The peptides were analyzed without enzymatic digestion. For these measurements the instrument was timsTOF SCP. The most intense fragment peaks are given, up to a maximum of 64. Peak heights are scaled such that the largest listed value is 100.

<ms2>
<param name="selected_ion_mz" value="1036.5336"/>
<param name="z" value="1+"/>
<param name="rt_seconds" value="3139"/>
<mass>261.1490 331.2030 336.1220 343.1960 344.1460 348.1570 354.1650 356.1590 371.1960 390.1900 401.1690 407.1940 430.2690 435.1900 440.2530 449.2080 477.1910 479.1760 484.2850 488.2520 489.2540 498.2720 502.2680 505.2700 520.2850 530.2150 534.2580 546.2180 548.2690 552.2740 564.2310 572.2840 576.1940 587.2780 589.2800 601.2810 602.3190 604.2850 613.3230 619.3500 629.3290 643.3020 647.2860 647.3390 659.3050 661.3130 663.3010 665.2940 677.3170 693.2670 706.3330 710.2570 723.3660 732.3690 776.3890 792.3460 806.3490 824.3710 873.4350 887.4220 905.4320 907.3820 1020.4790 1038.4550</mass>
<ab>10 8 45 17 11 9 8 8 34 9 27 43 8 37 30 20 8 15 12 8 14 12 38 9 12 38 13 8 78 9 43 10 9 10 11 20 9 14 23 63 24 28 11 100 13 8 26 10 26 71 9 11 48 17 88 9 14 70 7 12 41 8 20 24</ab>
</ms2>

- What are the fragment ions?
  261.15 -> y2, 390.19 -> y3, 489.25 -> y4, 604.29 -> y5, 661.31 -> y6, 824.37 -> y7, 548.27 -> b5, 647.34 -> b6, 776.39 -> b7, 905.43 -> b8, 643.30 -> y6-H2O, 806.35 -> y7-H2O, 629.33 -> b6-H2O, 887.42 -> b8-H2O, 520.29 -> a5, 619.35 -> a6, 336.12 -> YGD internal, 344.15 -> DVE internal, 401.17 -> GDVE internal, 435.19 -> YGDV internal, 449.21 -> LYGD internal

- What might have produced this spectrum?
    VLYGDVEEL, confident, 99%